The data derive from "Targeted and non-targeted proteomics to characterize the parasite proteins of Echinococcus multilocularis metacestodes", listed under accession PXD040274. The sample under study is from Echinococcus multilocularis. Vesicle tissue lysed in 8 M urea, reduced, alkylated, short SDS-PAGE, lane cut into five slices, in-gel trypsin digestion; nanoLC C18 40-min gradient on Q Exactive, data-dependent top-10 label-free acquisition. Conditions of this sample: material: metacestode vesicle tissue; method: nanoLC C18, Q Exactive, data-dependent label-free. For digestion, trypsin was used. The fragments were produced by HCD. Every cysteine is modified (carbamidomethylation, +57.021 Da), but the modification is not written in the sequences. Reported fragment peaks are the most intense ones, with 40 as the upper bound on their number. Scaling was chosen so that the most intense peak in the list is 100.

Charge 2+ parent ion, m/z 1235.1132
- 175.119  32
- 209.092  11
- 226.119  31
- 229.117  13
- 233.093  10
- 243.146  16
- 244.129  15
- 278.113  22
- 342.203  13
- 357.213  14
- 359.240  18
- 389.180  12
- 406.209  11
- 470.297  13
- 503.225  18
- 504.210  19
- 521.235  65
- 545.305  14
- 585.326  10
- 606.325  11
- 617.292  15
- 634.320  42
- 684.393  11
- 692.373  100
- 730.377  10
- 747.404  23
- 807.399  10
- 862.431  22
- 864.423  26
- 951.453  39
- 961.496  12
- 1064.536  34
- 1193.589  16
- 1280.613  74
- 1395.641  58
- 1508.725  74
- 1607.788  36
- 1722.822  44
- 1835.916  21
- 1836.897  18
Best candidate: YNKDLLDVLDSELSGDFGELAR
Certainty: confident
Also possible: nothing close
PTMs: none
Calculated mass: 2468.2071 Da
Precursor mass error: +1.9 ppm
Matched intensity: 91%
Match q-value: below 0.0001
Neutral mass: 2468.212 Da
Fragment annotation: y6 692.373; y12 1280.613; y14 1508.725; b4 521.235; y13 1395.641; y16 1722.822; b5 634.320; y9 951.453; y15 1607.788; y10 1064.536; y1 175.119; y8 864.423; b6 747.404; b2 278.113; b7 862.431; y17 1835.916; b4-NH3 504.210; b4-H2O 503.225; y3 359.240; y11 1193.589; int. NK 243.146; b5-NH3 617.292; int. KD 244.129; int. KDL 357.213; y5 545.305; int. DLL 342.203; int. DL 229.117; int. KDLL 470.297; b8 961.496; b3-NH3 389.180; a5 606.325; b3 406.209; y7 807.399; b6-NH3 730.377